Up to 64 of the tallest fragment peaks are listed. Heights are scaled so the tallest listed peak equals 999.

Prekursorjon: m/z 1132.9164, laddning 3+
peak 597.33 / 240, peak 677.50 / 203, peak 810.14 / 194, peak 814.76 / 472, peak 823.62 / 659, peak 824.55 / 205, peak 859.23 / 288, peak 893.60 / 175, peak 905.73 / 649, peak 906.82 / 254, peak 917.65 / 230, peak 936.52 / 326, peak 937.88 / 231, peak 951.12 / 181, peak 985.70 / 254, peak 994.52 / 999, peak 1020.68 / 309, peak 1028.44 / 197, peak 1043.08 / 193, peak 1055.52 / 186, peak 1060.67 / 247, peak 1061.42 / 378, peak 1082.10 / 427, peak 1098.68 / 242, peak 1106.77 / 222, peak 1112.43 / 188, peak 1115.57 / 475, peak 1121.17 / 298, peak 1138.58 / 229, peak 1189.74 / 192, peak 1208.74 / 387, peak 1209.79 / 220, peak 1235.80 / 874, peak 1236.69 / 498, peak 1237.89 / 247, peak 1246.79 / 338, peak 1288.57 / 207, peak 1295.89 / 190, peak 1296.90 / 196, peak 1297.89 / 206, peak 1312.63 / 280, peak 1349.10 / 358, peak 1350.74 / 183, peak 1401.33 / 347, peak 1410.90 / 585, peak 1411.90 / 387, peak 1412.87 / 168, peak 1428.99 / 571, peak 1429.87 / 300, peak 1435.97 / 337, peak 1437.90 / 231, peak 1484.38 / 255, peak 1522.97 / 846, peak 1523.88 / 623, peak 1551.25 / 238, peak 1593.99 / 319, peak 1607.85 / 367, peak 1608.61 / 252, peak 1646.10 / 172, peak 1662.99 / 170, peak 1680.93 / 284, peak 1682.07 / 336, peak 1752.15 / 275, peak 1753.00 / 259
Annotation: y5 or b6-NH3 = 677.50 | b15-H2O(2+) = 814.76 | b7 or b15(2+) = 823.62 | b16(2+) or y24(3+) = 859.23 | b17-H2O(2+) = 893.60 | y7 = 905.73 | y7 isotope = 906.82 | y18(2+) = 994.52 | y8 = 1020.68 | b11 = 1208.74 | b11 isotope = 1209.79 | y10 = 1235.80 | y10 isotope = 1236.69 | b24(2+) = 1246.79 | b12 = 1295.89 | b13 = 1410.90 | b13 isotope = 1411.90 | b27(2+) = 1428.99 | y12 = 1435.97 | y13 = 1522.97 | y13 isotope = 1523.88 | y14 = 1593.99 | b15 = 1646.10 | y15-H2O = 1662.99 | y15 = 1680.93 | y15 isotope = 1682.07 | y16 = 1752.15 | y16 isotope = 1753.00
Proposed peptide: SETIR(+10)PELSNASDK(+8)VASASSLSQDEVK(+8)ELNR(+10) - 99%
Modifications: a heavy SILAC label on R5, a heavy SILAC label on K14, a heavy SILAC label on K27 and a heavy SILAC label on R31
Formula: C114[13C]24H234N30[15N]12O55
Precursor mass error: +0.6 ppm
Intensity explained: 56%
Bond coverage: 12 of 30
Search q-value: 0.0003
Source protein: HTH-type transcriptional regulator MgrA (mgrA, P0C1S0)
Precursor neutral mass: 3395.727 Da
Stretches of unproven order: S1-A11, K14-V15, S20-L21, S22-Q23, E25-K27, E28-R31

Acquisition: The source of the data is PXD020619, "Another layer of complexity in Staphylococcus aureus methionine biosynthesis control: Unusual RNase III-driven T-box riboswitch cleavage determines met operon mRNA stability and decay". The sample material stems from Staphylococcus aureus subsp. aureus str. Newman. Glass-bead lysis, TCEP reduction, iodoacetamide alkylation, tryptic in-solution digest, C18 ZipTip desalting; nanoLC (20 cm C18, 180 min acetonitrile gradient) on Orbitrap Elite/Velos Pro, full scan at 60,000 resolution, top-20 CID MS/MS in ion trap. Conditions of this sample: strain: Newman; material: cells; medium: chemically defined medium without methionine; treatment: methionine addition after methionine deprivation; dose: 10 mM methionine. The digest was prepared with trypsin. The fragment scans are low resolution (about ±0.5 m/z).